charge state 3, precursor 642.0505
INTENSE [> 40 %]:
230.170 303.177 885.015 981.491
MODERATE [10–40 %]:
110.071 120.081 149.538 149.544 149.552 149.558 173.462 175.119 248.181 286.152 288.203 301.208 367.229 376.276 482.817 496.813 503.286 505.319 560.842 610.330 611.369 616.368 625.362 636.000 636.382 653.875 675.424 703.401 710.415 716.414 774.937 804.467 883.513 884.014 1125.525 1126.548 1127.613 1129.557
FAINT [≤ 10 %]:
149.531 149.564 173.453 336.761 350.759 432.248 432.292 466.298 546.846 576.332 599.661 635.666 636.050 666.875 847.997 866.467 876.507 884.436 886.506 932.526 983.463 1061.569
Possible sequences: {"[+229.1629]-K[+229.1629]IYEQEGLEK[+229.1629]": "99%"}
PTMs: a TMT 6/10/11-plex tag on the N-terminus, a TMT 6/10/11-plex tag on K1 and a TMT 6/10/11-plex tag on K10 | Calculated monoisotopic mass: 1923.1286 Da | Precursor error: +0.6 ppm | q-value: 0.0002 | Neutral mass: 1923.130 Da | Order not fixed by the main ion series: K1-I2
Fragment assignments:
m/z 230.170: cleaved tag
m/z 350.759: b2++
m/z 376.276: y1
m/z 432.292: b3++
m/z 496.813: b4++
m/z 505.319: y2
m/z 560.842: b5++
m/z 625.362: b6++
m/z 636.050: precursor-H2O+++
m/z 653.875: b7++
m/z 675.424: y4
m/z 710.415: b8++
m/z 774.937: b9++
m/z 804.467: y5
m/z 932.526: y6
m/z 1061.569: y7

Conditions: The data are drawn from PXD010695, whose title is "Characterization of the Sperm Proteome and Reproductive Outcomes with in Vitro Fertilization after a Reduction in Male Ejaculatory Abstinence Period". Source organism: Homo sapiens. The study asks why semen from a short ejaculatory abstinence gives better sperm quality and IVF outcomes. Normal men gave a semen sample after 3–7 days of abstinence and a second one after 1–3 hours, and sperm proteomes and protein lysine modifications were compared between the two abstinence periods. Sample details: material: sperm from semen; clinical group: normal. Peptides were produced with trypsin as the protease. Instrument and fragmentation method: Orbitrap Fusion, HCD.